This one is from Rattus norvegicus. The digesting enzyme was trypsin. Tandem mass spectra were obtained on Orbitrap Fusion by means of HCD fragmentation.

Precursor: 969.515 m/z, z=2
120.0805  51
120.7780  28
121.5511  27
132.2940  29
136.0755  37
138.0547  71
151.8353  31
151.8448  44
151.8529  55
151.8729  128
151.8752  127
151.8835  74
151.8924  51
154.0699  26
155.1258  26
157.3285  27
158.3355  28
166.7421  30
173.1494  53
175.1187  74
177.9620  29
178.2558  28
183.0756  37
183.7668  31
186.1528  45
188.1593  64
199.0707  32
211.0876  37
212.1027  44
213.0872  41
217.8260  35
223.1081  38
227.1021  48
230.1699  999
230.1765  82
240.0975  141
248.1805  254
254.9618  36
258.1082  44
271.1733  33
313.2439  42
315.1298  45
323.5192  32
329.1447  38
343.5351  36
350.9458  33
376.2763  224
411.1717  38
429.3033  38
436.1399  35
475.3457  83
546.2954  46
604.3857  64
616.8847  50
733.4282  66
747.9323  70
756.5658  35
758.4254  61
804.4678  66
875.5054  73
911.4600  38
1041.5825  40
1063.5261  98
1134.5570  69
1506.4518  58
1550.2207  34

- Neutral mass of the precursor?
  The m/z less the proton mass (1.00728), all multiplied by 2, is 1937.015 Da.

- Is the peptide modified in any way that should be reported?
  Yes, it is modified: acetylation on the N-terminus, a TMT 6/10/11-plex tag on K7 and a TMT 6/10/11-plex tag on K13.

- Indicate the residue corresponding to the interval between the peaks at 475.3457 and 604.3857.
  The peaks are 129.0400 apart, matching glutamate (E) with residue mass 129.0426.

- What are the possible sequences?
  [Acetyl]-SQADFDK[TMT6plex]AAEEVK[TMT6plex]
Confidence: near certain, 99%

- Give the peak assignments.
  376.2763 y1
475.3457 y2
604.3857 y3
733.4282 y4
804.4678 y5
875.5054 y6
616.8847 y7²⁺
747.9323 y9²⁺
258.1082 b2
329.1447 b3
1063.5261 b7
1134.5570 b8
240.0975 b2-H2O
315.1298 internal-QAD
120.0805 F immonium
230.1699 whole tag

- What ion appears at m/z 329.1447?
  The m/z 329.1447 peak is b3, meaning the first 3 residues (SQA), charge 1+.

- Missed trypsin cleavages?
  1 (after K7).

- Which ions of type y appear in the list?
  y1, y2, y3, y4, y5, y6, y7 and y9.

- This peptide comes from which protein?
  Acyl-CoA-binding protein (Dbi, P11030), residues 2 to 14.